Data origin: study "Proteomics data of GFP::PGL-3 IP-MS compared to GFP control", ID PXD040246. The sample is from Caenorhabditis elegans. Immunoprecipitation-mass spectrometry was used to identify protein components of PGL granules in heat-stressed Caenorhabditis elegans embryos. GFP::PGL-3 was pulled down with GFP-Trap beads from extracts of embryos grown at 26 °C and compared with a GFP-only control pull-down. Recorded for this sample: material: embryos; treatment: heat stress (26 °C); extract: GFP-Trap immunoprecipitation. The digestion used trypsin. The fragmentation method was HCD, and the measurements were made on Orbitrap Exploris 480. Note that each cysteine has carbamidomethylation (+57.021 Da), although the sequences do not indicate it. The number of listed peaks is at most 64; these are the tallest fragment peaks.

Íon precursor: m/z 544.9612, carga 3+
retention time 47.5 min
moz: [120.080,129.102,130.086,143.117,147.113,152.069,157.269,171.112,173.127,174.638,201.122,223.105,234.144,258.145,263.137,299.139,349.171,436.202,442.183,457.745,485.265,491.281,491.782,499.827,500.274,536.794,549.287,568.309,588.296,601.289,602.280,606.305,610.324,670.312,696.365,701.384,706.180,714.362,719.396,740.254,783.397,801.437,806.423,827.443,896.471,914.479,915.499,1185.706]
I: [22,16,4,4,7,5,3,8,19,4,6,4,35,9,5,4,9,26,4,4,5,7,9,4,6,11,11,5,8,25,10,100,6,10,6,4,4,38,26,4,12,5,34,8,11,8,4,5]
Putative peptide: (+42.01)-ATKEELLSLGLSDSK
Chance of being right: 99%
Modified residues: acetylation on the N-terminus
Precursor mass error: -0.0 ppm
Cleavages seen: 10 of 14
Protein: Probable glutamine--tRNA ligase (qars-1, O62431)
Measured neutral mass: 1631.862 Da
Stretches of unproven order: A1-E5
Annotated peaks: 147.113 (y1), 234.144 (y2), 349.171 (y3), 436.202 (y4), 549.287 (y5), 606.305 (y6), 719.396 (y7), 806.423 (y8), 601.289 (b5), 714.362 (b6), 827.443 (b7), 914.479 (b8), 457.745 (b8^2), 129.102 (y1-H2O), 130.086 (y1-NH3), 588.296 (y6-H2O), 701.384 (y7-H2O), 696.365 (b6-H2O), 896.471 (b8-H2O), 143.117 (internal LG-CO), 171.112 (internal LG), 173.127 (internal LS-CO), 201.122 (internal LS), 258.145 (internal KE)